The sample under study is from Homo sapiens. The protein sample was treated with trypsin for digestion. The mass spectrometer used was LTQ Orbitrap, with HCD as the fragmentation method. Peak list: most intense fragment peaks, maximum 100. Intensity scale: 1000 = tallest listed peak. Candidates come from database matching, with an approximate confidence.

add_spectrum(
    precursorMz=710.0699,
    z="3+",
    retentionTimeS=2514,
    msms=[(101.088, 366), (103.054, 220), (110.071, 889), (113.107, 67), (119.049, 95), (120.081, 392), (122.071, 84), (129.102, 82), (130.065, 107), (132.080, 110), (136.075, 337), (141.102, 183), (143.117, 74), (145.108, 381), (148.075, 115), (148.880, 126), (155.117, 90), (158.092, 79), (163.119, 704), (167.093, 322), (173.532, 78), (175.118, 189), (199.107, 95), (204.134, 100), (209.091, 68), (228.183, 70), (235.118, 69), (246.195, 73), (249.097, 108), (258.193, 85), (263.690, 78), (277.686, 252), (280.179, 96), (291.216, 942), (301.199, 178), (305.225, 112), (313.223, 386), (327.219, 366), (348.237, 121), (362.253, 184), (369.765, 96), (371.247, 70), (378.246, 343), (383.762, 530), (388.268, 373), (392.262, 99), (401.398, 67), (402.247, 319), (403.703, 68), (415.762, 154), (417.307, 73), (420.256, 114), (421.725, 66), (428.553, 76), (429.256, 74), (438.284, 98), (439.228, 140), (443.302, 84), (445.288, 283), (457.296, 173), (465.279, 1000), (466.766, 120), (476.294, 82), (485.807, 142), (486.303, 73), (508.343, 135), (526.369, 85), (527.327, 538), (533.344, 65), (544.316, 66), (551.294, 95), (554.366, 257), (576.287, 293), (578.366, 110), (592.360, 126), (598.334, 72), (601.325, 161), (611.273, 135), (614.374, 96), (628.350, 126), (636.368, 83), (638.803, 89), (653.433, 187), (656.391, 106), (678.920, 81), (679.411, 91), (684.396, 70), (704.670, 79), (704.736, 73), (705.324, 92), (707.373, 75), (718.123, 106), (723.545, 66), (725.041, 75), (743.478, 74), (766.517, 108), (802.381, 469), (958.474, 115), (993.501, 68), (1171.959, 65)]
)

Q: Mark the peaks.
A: 175.118 = y1+ | 439.228 = y3+ | 576.287 = y4+ | 705.324 = y5+ | 802.381 = y6+ | 958.474 = y8+ | 417.307 = b1+ | 554.366 = b2+ | 277.686 = b2++ | 653.433 = b3+ | 327.219 = b3++ | 766.517 = b4+ | 383.762 = b4++ | 457.296 = b5++ | 485.807 = b6++ | 614.374 = b9++ | 158.092 = y1-NH3+ | 527.327 = b7-H2O++ | 526.369 = a2+ | 110.071 = immonium H | 120.081 = immonium F | 136.075 = immonium Y | 145.108 = whole tag

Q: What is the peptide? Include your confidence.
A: [iTRAQ4plex]-K[iTRAQ4plex]HVLFGTVGVPEHTYR (confident, 99%)

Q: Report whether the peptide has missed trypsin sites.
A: Missed after K1; count 1.

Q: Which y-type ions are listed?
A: y1, y3, y4, y5, y6 and y8.